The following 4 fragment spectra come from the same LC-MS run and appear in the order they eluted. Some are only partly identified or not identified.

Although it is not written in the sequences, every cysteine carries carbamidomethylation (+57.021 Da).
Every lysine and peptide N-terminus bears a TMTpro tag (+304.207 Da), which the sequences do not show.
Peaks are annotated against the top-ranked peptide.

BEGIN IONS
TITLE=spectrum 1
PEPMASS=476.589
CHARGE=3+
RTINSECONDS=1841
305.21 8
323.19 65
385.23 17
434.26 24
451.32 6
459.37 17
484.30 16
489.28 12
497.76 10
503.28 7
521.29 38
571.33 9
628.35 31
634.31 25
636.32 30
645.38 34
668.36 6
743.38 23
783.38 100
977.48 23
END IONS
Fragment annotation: y6 645.38 | y6++ 323.19 | y9++ +SFD 497.76 | b1 +E 434.26 | b2 +S 521.29 | b3 +F 668.36 | b4 +D 783.38 | y3-NH3 385.23 | y4-NH3 484.30 | y5-NH3 571.33 | y6-NH3 628.35 | y7-NH3 743.38 | y9-NH3 977.48 | b2-H2O 503.28 | cleaved tag 305.21
Possible identities:
  ESFDGSVRAR (prob. 0.80)
Observed mass: 1426.745 Da

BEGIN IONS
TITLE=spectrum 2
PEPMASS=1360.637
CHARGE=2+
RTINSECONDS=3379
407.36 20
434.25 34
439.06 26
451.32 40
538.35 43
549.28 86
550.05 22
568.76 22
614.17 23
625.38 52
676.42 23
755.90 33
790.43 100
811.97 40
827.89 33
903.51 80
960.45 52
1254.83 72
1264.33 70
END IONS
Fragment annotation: y1 +K 451.32 | y2 +S 538.35 | y3 +S 625.38 | b1 +E 434.25 | b2 +D 549.28 | b4 +QL 790.43 | b5 +L 903.51
Possible identities:
  EDQLLCTDCYSNEYSSK (prob. 0.90)
Matched intensity: 50%
Organism: Homo sapiens
Observed mass: 2719.259 Da

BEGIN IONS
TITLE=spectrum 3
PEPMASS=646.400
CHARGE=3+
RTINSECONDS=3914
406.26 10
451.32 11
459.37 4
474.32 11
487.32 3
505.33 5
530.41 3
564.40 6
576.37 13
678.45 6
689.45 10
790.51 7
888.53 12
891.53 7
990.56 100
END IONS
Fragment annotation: y1 +K 451.32 | y2 +L 564.40 | y3 +N 678.45 | y5++ +LR 474.32 | b1 +T 406.26 | b2 +V 505.33 | b3 +A 576.37 | b4 +L 689.45 | b6 +WD 990.56 | b2-H2O 487.32
Possible identities:
  TVALWDLRNLK (prob. 0.99)
Matched intensity: 84%
Observed mass: 1936.178 Da

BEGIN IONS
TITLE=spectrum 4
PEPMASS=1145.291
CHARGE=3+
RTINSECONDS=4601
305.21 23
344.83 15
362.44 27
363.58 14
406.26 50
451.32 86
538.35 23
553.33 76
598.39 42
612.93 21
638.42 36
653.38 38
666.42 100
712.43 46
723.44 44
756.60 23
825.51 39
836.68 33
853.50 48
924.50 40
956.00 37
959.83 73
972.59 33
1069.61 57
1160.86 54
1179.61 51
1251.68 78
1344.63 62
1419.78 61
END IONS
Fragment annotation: y1 +K 451.32 | y2 +F 598.39 | y3 +N 712.43 | y4 +L 825.51 | y5 +F 972.59 | b1 +T 406.26 | b2 +F 553.33 | b3 +I 666.42 | b4 +G 723.44 | b9 1179.61 | a3 638.42 | cleaved tag 305.21
Possible identities:
  TFIGPGGNMPGYLRPETAQGIFLNFK (prob. 0.90)
Matched intensity: 47%
Organism: Homo sapiens
Observed mass: 3432.851 Da

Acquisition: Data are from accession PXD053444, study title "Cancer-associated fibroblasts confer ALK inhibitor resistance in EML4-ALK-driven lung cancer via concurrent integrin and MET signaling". The sample under study is from Homo sapiens. Sample conditions: run type: fraction series; extract: whole proteome (no phospho-enrichment); tmt channels: vehicle (DMSO) or ALK inhibitor (AL1), monoculture or coculture with fibroblasts, 4 replicates each; fraction: 07. Digestion was done with trypsin. MS/MS acquired on Q Exactive.